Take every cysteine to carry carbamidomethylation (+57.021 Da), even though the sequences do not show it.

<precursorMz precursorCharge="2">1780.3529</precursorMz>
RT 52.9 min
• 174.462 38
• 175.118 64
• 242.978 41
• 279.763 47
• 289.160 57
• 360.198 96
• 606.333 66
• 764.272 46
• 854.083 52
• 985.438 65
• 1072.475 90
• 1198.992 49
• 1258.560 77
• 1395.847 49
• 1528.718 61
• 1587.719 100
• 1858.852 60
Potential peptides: {"EYEGVNLDTLQLLVDNGVITDSVSM[Dioxidation]TDFVANR": "35%"}
Assigned peaks: y1 175.118; y2 289.160; y3 360.198; y5 606.333; y8 985.438; y9 1072.475; y11 1258.560; y14 1587.719

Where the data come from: Species sampled: Flavobacterium johnsoniae UW101. Conditions of this sample: strain: UW101; material: soluble fraction; extract: SDS-PAGE gel bands, trypsin digest. Cleavage enzyme: trypsin. Run on Orbitrap Fusion Lumos.